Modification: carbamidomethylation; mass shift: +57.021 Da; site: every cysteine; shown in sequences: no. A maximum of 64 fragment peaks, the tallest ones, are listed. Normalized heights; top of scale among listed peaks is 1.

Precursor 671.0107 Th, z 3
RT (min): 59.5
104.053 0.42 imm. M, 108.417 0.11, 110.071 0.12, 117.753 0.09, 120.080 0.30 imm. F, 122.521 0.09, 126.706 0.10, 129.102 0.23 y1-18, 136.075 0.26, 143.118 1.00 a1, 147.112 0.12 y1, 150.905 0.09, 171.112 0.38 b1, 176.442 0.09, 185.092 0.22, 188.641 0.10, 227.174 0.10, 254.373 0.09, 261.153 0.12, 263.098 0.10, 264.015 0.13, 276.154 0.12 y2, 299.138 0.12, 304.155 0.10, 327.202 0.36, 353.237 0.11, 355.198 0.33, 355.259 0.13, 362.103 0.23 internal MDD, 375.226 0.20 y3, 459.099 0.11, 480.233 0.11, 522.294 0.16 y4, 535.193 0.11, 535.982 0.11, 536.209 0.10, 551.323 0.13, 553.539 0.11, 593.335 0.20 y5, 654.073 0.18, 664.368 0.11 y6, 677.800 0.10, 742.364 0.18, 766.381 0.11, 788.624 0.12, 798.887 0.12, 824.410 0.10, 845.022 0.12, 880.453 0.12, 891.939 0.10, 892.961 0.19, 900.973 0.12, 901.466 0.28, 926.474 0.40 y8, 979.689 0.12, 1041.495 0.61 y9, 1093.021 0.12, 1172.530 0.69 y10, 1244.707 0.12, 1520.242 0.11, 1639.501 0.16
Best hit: [Acetyl]-KEQLKAVMDDFAAFVEK (0.99)
Mods: acetylation on the N-terminus
Chemical formula: C91H143N21O28S
Calculated monoisotopic mass: 2010.0132 Da
Bonds covered: 10 of 16
From protein: Albumin (ALB, P02768)
Position in protein: 565-581
Organism: Homo sapiens
Neutral mass: 2010.010 Da
Order not shown by the fragments: E2-V7, D10-F11

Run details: Sample organism: Homo sapiens. MS2 fragmentation method: HCD.